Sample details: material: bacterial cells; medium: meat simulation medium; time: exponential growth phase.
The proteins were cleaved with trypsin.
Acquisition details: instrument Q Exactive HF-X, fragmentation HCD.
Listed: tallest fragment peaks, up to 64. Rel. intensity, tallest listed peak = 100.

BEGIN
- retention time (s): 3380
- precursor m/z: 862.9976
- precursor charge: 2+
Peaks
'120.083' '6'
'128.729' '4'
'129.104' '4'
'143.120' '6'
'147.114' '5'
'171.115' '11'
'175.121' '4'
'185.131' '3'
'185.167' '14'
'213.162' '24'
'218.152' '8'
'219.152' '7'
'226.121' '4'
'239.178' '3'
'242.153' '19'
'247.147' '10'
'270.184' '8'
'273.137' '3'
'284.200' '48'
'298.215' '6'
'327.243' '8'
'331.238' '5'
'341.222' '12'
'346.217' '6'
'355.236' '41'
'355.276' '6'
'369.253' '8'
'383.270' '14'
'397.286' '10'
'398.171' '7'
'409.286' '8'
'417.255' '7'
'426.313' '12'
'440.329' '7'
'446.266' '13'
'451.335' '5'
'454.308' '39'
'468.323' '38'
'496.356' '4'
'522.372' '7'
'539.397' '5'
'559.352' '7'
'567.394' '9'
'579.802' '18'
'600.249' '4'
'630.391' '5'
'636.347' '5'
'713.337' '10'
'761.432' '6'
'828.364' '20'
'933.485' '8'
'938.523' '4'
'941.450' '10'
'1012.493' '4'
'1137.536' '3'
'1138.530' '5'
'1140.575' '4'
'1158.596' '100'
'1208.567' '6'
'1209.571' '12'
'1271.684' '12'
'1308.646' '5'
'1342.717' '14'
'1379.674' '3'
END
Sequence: LVAVALPQGDMALN(deam)IAK, secure, 99%
Modifications: deamidation on N14
Calculated mass: 1723.9542 Da
Precursor error: +15.3 ppm
Explained intensity: 68%
Cleavages seen: 13 of 16
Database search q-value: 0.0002
Measured neutral mass: 1723.981 Da
Order not fixed by the main ion series: L1-V2, P7-Q8, G9-D10
Peak identities: y(1) (147.114), y(2) (218.152), y(3) (331.238), y(4) (446.266), y(5) (559.352), y(6) (630.391), y(7) (761.432), y(9) (933.485), y(11) (1158.596), y(11)^2+ (579.802), y(12) (1271.684), y(12)^2+ (636.347), y(13) (1342.717), b(2) (213.162), b(3) (284.200), b(4) (383.270), b(5) (454.308), b(6) (567.394), y(1)-H2O (129.104), a(2) (185.167), a(4) (355.276), a(5) (426.313), a(6) (539.397), internal-VA-CO (143.120), internal-VA (171.115), internal-AL (185.131), internal-PQ (226.121), internal-AVA (242.153), internal-VAV (270.184), internal-VAVA (341.222), internal-AVAL (355.236), internal-PQGD (398.171), internal-PQGDMA (600.249)